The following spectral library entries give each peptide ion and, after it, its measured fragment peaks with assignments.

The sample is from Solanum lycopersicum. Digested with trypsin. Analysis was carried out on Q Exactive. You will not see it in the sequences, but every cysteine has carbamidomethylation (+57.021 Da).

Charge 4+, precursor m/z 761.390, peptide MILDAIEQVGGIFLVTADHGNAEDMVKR
120.081	55	imm F
129.066	10	?
143.118	9	?
172.115	26	?
175.119	33	y1
183.113	10	?
200.139	12	QV-CO internal
217.137	100	a2
228.134	16	QV internal
229.118	14	LD internal
233.165	23	IF-CO internal
240.098	20	EQ-H2O internal
245.132	50	b2
258.108	22	EQ internal
261.160	25	IF internal
300.155	38	LDA internal
371.193	11	IEQ internal
375.202	15	GGIF internal
393.710	9	?
413.238	16	ILDA internal
429.200	9	DAIE internal
431.196	22	?
460.292	9	?
473.242	12	b4
474.271	9	?
488.288	12	?
533.323	34	y4
544.280	41	b5
578.780	25	y10²⁺
587.357	12	?
636.294	10	y11²⁺
648.355	11	y5
657.364	20	b6
671.806	12	y12²⁺
673.319	12	?
713.829	9	y13-NH3²⁺
722.335	69	y13²⁺
771.869	58	y14²⁺
786.405	14	b7
828.412	49	y15²⁺
831.419	9	?
848.426	9	y7
893.436	11	y16-NH3²⁺
901.946	87	y16²⁺
914.468	15	b8
958.491	10	y17²⁺
962.471	13	y8
986.995	20	y18²⁺
1006.507	9	y19-H2O²⁺
1006.997	9	y19-NH3²⁺
1015.511	85	y19²⁺
1019.495	43	y9
1065.047	29	y20²⁺
1120.567	13	y21-NH3²⁺
1127.571	10	b11
1129.570	13	?
1156.550	44	y10
1193.595	10	y22²⁺
1271.578	26	y11
1342.608	16	y12
1343.642	10	?
1443.663	40	y13
1542.751	14	?
1543.733	12	?
Probability correct: 0.99

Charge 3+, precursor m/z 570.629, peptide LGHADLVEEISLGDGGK
110.071	20	imm H
120.081	15	?
129.102	25	y1-H2O
130.086	6	y1-NH3
136.075	21	?
143.118	23	a2
147.113	15	y1
173.128	18	IS-CO internal
175.090	4	?
175.119	15	?
197.129	7	?
199.108	27	?
201.124	15	IS internal
203.085	22	?
204.135	5	y2
215.139	7	?
225.644	4	?
225.667	7	?
226.118	5	?
227.103	20	?
229.119	6	DL internal
241.083	9	EE-H2O internal
244.167	6	?
259.093	9	EE internal
261.156	52	y3
262.154	4	?
308.170	7	b3
334.127	9	?
339.700	6	?
359.173	7	?
376.184	16	y4
379.209	6	b4
418.219	5	b8²⁺
433.204	67	y5
476.230	6	b5-H2O
485.244	29	?
485.754	5	?
494.235	24	b5
538.296	5	?
546.289	37	y6
579.326	16	a6
589.313	5	b6-H2O
607.322	40	b6
633.320	100	y7
678.393	5	a7
706.390	42	b7
722.331	7	?
742.389	20	?
743.393	48	?
746.403	22	y8
835.426	31	b8
871.430	16	?
872.435	30	?
875.447	16	y9
964.475	33	b9
968.482	5	?
969.482	20	?
Probability correct: 0.99

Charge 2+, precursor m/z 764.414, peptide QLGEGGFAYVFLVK
120.081	93	imm F
129.066	15	?
129.102	18	y1-H2O
130.086	17	y1-NH3
136.076	20	imm Y
141.066	11	?
147.113	52	y1
159.091	12	?
169.134	10	?
175.118	10	?
187.072	47	GE internal
196.145	39	?
197.128	77	?
201.123	10	?
214.155	100	a2
224.139	11	b2-H2O
225.123	31	b2-NH3
226.815	17	?
242.150	17	b2
244.093	35	GEG internal
246.182	17	y2
301.113	10	GEGG internal
333.154	9	GGFA internal
359.267	11	y3
506.334	39	y4
605.408	14	y5
768.465	14	y6
839.500	35	y7
1004.477	27	b10-H2O
1100.614	20	y10
1151.561	17	b11-H2O
1286.677	60	y12
Probability correct: 0.99

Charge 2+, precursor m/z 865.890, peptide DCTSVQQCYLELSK
120.081	10	?
129.102	36	y1-H2O
130.087	11	y1-NH3
133.061	83	?
136.075	19	imm Y
147.112	22	y1
171.076	15	TS-H2O internal
173.128	19	?
175.119	11	?
189.087	11	TS internal
216.134	14	y2-H2O
228.134	16	VQ internal
234.145	96	y2
240.097	12	?
248.068	15	a2
259.040	12	?
268.093	39	?
270.145	15	?
276.065	100	b2
286.103	75	?
324.102	14	CY internal
347.230	41	y3
359.101	16	b3-H2O
377.113	21	b3
400.130	13	?
428.124	62	?
446.134	60	b4-H2O
458.257	14	y4-H2O
464.144	13	b4
476.270	55	y4
545.203	15	b5-H2O
589.357	37	y5
646.268	13	?
651.327	14	?
752.419	19	y6
912.446	57	y7
1023.478	16	y8-NH3
1040.510	57	y8
1094.515	23	?
1151.548	65	y9-NH3
1168.567	83	y9
1257.590	16	?
1267.645	24	y10
1354.677	48	y11
1355.664	20	?
1455.693	14	?
1456.714	17	?
Probability correct: 0.99